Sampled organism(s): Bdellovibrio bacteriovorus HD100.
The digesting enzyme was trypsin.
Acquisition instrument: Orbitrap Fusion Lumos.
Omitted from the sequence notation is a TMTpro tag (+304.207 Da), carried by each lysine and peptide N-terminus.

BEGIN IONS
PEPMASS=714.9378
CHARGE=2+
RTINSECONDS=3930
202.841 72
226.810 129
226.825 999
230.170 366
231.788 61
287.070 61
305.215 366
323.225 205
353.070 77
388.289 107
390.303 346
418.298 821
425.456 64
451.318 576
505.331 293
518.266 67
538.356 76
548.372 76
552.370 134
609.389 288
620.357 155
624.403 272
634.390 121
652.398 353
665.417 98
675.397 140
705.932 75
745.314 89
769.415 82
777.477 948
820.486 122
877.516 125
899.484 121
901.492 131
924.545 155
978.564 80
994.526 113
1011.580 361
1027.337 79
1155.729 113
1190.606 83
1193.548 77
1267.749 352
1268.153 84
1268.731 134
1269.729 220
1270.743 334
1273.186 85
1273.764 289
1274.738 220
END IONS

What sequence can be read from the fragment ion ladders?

A neutral mass of 1427.861 Da follows from the precursor at m/z 714.9378 with charge 2+.

y series, read from the C-terminus, beginning at water plus a proton (19.018):
y1 451.318: +432.300 = K(+304.21)
y2 552.370: +101.052 = T
y3 609.389: +57.019 = G
y5 777.477: +168.088 = a gap that fits A + P (order open)
y6 924.545: +147.068 = F
y7 1011.580: +87.035 = S
Difference between MH+ and the last y ion: 417.29 = L/I with the terminal +304.21

b series, read from the N-terminus, beginning at a proton (1.007):
b1 418.298: +417.291 = L/I with the terminal +304.21
b2 505.331: +87.033 = S
b3 652.398: +147.067 = F
b5 820.486: +168.088 = a gap that fits A + P (order open)
b6 877.516: +57.030 = G
b7 978.564: +101.048 = T
The whole peptide (MH+ - H2O) lies 432.29 above the last b ion, matching K(+304.21)

What the steps support is LSF(168.088 Da)GTK; they leave the rest open. Leu and Ile weigh the same, so both are written L.

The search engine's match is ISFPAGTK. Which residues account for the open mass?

- PA: calculated 168.090, observed 168.088
Total: 1427.863 Da calculated, 1427.861 Da from the precursor.

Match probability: 99%
Annotated peaks: y1 451.318; y2 552.370; y3 609.389; y5 777.477; y6 924.545; y7 1011.580; b1 418.298; b2 505.331; b3 652.398; b5 820.486; b6 877.516; b7 978.564; b3-H2O 634.390; a1 390.303; a3 624.403; precursor-H2O 2+ 705.932; cleaved tag 305.215